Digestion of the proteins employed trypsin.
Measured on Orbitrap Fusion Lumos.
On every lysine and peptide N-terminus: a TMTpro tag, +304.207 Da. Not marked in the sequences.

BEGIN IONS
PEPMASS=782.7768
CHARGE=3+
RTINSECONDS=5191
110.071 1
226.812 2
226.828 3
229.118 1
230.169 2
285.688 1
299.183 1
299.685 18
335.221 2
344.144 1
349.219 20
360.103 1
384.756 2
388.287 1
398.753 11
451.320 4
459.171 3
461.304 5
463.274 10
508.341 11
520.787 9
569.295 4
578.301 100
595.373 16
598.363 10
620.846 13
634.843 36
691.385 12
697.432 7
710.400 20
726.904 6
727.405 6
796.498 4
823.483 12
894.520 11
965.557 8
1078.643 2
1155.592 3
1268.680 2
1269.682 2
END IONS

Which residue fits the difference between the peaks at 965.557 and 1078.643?
The match is leucine or isoleucine (L/I): gap 113.086, residue mass 113.084.

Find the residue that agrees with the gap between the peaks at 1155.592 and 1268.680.
With a residue mass of 113.084, leucine or isoleucine (L/I) matches the gap of 113.088.

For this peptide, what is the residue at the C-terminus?
Residue: lysine (K).

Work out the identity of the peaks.
y1 +K (451.320), y2 +G (508.341), y3 +S (595.373), y4 +D (710.400), y5 +L (823.483), y6 +A (894.520), y7 +A (965.557), y8 +L (1078.643), b2 +GV (461.304), b3 +H (598.363), b3(2+) (299.685), b4 +V (697.432), b4(2+) (349.219), b5 +V (796.498), b5(2+) (398.753), b6(2+) +E (463.274), b7(2+) +D (520.787), b8 +D (1155.592), b8(2+) (578.301), b9 +L (1268.680), b9(2+) (634.843), b10(2+) +L (691.385), b11(2+) +A (726.904), b8-18(2+) (569.295), internal-VE (229.118), internal-VED (344.144), internal-EDD (360.103), internal-VEDD (459.171), imm H (110.071), b11(2+) 13C (727.405), b9 13C (1269.682)

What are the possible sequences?
GVHVVEDDLLAALDSGK 99%

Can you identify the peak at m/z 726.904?
What appears at m/z 726.904 is b11(2+), namely the first 11 residues (GVHVVEDDLLA), charge 2+.

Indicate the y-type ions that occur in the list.
y1, y2, y3, y4, y5, y6, y7 and y8.